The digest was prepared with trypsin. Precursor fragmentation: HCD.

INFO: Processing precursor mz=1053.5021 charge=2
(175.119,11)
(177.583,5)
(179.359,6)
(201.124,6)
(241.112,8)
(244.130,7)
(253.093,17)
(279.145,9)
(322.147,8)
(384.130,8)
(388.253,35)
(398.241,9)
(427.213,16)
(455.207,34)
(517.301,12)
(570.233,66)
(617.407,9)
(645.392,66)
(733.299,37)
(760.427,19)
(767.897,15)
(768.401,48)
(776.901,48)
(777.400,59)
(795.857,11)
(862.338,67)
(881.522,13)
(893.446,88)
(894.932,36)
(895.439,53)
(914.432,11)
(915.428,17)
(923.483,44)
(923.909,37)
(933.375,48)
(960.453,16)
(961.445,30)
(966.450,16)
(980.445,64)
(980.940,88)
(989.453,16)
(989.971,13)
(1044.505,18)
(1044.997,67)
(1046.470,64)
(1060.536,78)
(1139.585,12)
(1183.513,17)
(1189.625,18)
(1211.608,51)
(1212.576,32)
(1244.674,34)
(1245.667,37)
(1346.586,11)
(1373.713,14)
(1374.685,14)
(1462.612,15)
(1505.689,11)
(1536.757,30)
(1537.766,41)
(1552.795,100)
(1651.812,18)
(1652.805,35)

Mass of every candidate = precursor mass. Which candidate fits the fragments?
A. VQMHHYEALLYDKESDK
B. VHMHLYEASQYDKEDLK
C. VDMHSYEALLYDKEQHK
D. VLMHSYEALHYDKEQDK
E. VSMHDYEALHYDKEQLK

(E)
Looking at matched b and y ions, we get 1 for A, 2 for B, 10 for C, 2 for D and 22 for E.

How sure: 99%
Identified fragments: 388.253 y3 +QLK | 517.301 y4 +E | 645.392 y5 +K | 760.427 y6 +D | 923.483 y7 +Y | 1060.536 y8 +H | 1244.674 y10 +AL | 1373.713 y11 +E | 1536.757 y12 +Y | 1651.812 y13 +D | 894.932 y14^2 +H | 960.453 y15^2 +M | 455.207 b4 | 570.233 b5 +D | 733.299 b6 +Y | 862.338 b7 +E | 933.375 b8 +A | 1046.470 b9 +L | 1183.513 b10 +H | 1346.586 b11 +Y | 923.909 b15^2 | 980.445 b16^2 +L | 427.213 a4 | 1044.505 parent-H2O^2 | 1044.997 parent-NH3^2 | 244.130 DK internal | 253.093 HD internal | 895.439 y14^2 13C | 980.940 b16^2 13C | 1245.667 y10 13C | 1537.766 y12 13C